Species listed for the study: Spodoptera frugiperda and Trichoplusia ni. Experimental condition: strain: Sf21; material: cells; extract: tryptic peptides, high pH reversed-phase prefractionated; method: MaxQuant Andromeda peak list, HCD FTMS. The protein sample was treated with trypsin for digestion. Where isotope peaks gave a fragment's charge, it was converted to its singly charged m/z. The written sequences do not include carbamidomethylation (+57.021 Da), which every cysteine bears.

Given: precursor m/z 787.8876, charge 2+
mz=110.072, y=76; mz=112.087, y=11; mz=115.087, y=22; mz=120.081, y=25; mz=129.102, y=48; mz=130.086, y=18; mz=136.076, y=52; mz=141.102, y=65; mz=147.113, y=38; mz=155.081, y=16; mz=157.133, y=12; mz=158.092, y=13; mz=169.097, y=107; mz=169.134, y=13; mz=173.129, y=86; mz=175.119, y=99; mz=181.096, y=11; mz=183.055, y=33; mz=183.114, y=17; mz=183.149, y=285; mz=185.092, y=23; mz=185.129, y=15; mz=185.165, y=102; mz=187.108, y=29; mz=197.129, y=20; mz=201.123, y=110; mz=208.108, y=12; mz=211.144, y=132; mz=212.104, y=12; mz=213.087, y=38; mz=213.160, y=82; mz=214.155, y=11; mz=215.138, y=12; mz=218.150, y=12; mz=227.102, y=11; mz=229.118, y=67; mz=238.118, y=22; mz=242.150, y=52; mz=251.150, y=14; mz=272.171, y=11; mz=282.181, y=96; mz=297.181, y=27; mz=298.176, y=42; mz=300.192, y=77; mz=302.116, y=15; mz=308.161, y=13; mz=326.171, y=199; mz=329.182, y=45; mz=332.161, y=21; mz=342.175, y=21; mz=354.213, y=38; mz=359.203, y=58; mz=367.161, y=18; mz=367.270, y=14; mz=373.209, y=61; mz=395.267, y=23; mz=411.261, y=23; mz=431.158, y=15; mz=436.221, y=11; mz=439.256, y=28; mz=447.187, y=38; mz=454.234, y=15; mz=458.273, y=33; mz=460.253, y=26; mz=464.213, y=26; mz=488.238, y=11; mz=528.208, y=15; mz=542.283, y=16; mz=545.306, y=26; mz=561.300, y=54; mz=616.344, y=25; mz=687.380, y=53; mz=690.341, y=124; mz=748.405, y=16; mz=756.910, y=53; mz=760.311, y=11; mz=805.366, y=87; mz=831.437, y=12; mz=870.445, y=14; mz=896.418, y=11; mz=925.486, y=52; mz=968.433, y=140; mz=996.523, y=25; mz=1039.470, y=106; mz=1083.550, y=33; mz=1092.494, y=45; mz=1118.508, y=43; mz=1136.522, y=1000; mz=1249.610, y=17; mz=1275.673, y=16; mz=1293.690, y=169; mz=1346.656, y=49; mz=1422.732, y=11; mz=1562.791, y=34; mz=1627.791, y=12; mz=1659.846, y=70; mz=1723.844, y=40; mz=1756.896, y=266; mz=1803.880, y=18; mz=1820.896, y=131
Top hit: IDPLPAYDETTPSR
How sure: secure, 99%
Modified residues: none | Formula: C69H107N17O25 | Monoisotopic mass: 1573.7624 Da | Precursor mass error: -1.1 ppm | Intensity explained: 57% | Bond coverage: 11 of 13 | Stretches of unproven order: I1-D2, P12-S13
Fragment annotation:
immonium R-NH3: 112.087
immonium Y: 136.076
internal PA-CO: 141.102
y1-NH3: 158.092
internal PA: 169.097
y1: 175.119
internal PL-CO: 183.149
internal PS: 185.092
a2: 201.123
internal PL: 211.144
internal DP: 213.087
b2: 229.118
internal LPA: 282.181
a3: 298.176
b3-H2O: 308.161
b3: 326.171
internal PAY: 332.161
y3-NH3: 342.175
y3: 359.203
a4: 411.261
b4: 439.256
internal PAYD: 447.187
y4: 460.253
y5: 561.300
y6: 690.341
y7: 805.366
y8: 968.433
y9: 1039.470
y10-H2O: 1118.508
y10: 1136.522
y11: 1249.610
y12: 1346.656